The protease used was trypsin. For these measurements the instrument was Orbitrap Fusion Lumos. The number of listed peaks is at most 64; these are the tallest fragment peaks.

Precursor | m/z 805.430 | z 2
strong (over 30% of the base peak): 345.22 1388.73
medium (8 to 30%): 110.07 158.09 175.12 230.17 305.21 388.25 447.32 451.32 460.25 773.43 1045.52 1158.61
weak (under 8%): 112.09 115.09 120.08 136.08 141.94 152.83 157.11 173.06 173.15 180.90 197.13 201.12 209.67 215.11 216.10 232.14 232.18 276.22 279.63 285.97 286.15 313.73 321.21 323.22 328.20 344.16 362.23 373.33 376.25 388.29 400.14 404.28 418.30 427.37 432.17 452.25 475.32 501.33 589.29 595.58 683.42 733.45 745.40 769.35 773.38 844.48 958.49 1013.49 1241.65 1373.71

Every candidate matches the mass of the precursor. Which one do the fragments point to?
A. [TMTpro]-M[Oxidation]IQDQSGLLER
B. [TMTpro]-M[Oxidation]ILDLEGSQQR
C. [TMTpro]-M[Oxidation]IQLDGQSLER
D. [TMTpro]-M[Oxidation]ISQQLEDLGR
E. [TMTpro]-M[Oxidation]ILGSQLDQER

[TMTpro]-M[Oxidation]ISQQLEDLGR (D). b and y ions matched in the spectrum: 4 for A, 4 for B, 4 for C, 9 for D and 4 for E.

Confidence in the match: 99%
Explained peaks:
- R-17 immonium, 112.09
- y(1)-18, 157.11
- y(1)-17, 158.09
- y(1), 175.12
- y(2)-17, 215.11
- y(2), 232.14
- cleaved tag, 305.21
- y(3)-17, 328.20
- internal SQQ, 344.16
- y(3), 345.22
- b(1), 452.25
- y(4), 460.25
- b(2)-64, 501.33
- y(5), 589.29
- parent-64^2+, 773.43
- b(5)-64, 844.48
- y(8), 958.49
- y(9), 1045.52
- y(10), 1158.61